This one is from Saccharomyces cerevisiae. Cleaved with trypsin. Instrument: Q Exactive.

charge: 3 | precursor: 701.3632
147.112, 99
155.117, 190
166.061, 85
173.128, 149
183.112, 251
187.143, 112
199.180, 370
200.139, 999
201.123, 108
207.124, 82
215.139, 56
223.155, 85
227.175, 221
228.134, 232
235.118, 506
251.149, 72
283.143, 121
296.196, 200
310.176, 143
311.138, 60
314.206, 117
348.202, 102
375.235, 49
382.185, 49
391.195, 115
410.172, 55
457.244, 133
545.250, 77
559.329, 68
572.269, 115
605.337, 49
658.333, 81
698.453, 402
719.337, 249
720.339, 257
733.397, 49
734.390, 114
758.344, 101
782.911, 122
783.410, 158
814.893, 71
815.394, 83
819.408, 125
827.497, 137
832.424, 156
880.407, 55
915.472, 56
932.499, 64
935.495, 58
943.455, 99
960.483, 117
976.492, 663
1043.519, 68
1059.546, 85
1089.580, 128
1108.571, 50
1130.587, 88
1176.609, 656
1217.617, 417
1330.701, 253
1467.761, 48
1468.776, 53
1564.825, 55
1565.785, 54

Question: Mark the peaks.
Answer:
y1 +K: 147.112
y2 +Y: 310.176
y3 +F: 457.244
y4 +D: 572.269
y5 +F: 719.337
y6 +I: 832.424
y7 +Q: 960.483
y8 +V: 1059.546
y9 +A: 1130.587
y10 +S: 1217.617
y11 +I: 1330.701
y12 +H: 1467.761
y12^2: 734.390
y13 +P: 1564.825
y13^2: 782.911
b2 +NL: 228.134
b3 +Y: 391.195
b9: 1043.519
y6-17: 815.394
y7-17: 943.455
a2: 200.139
PHI internal: 348.202
FPH internal: 382.185
FDF internal: 410.172
YFPH internal: 545.250
PHISAV internal: 605.337
y13^2 iso1: 783.410
y12 iso1: 1468.776

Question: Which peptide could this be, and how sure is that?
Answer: NLYFPHISAVQIFDFYK
Certainty: 99%